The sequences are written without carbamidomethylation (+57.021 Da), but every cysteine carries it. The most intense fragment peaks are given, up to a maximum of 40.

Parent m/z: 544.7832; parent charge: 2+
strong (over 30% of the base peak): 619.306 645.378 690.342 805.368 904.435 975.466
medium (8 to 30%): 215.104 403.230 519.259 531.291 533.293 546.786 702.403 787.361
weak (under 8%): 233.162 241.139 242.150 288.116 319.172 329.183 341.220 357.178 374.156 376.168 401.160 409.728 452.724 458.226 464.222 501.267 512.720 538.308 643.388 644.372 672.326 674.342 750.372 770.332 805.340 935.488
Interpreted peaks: 215.10 is internal VD, 288.12 is internal DAT, 357.18 is internal AVDA, 403.23 is y3, 452.72 is y8^2, 619.31 is y5, 672.33 is y6-H2O, 690.34 is y6, 787.36 is y7-H2O, 805.37 is y7, 904.44 is y8, 975.47 is y9
Top candidate: LAVDATDLDR
Confidence: 0.99
Precursor error: +0.8 ppm; Intensity explained: 63%; Bond coverage: 6 of 9; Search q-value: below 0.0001; Protein match: M61 glycyl aminopeptidase (CCNA_03146, A0A0H3CCH2); Residues: 59-68; Taxon: Caulobacter vibrioides; Residues whose order the peaks leave open: T6-D7, L8-R10

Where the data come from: Origin (species): Caulobacter vibrioides NA1000. Sample conditions: strain: NA1000; material: whole cells. Peptides were generated by digestion with trypsin. Data acquired on timsTOF Pro.